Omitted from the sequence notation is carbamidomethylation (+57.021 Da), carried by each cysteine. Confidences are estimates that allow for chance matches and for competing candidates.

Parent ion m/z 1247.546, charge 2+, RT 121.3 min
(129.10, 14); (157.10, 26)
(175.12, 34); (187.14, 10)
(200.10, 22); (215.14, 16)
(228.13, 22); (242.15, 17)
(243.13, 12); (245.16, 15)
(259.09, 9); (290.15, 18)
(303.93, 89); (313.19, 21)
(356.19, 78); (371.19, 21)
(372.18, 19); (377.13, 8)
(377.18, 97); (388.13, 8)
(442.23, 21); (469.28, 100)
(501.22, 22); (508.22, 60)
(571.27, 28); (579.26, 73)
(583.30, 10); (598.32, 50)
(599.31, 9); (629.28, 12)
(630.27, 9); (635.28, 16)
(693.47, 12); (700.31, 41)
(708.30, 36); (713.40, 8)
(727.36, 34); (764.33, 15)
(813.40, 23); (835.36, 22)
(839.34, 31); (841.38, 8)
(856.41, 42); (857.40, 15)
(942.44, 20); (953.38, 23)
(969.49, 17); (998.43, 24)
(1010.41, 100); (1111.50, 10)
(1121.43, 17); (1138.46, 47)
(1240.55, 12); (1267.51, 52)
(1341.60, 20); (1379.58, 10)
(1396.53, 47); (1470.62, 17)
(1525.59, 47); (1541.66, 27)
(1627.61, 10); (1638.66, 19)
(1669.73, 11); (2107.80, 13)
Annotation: 175.12 = y1 +R | 290.15 = y2 +D | 377.18 = y3 +S | 508.22 = y4 +M | 579.26 = y5 +A | 708.30 = y6 +E | 839.34 = y7 +M | 953.38 = y8 +N | 1010.41 = y9 +G | 1138.46 = y10 +Q | 1267.51 = y11 +E | 1396.53 = y12 +E | 1525.59 = y13 +E | 1638.66 = y14 +L | 157.10 = b1 +(+43.01)-I | 228.13 = b2 +A | 356.19 = b3 +Q | 469.28 = b4 +L | 598.32 = b5 +E | 727.36 = b6 +E | 856.41 = b7 +E | 969.49 = b8 +L | 1121.43 = y10-NH3 | 129.10 = a1 | 200.10 = internal AQ | 215.14 = internal LE-CO | 242.15 = internal QL | 243.13 = internal LE | 259.09 = internal EE | 313.19 = internal AQL | 371.19 = internal QLE | 372.18 = internal LEE | 388.13 = internal EEE | 442.23 = internal AQLE | 501.22 = internal LEEE
Best candidate: (+43.01)-IAQLEEELEEEQGNMEAMSDR 0.90
Explained intensity: 71%; Source protein: Myosin-11 (Myh11, O08638); Location: 1738-1758; Species: Mus musculus; Neutral mass: 2493.077 Da

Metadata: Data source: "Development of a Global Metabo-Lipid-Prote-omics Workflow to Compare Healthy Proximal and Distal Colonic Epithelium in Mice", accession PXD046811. The biological material was derived from Mus musculus. Proximal and distal colonic epithelium of healthy wild-type mice were compared using a combined metabolomics, lipidomics and proteomics workflow. Each colon region was sampled from four mice in three biopsies each. The proteomics data are label-free. Digestion protease: trypsin. Instrument used: Q Exactive HF-X. Fragmentation used: HCD.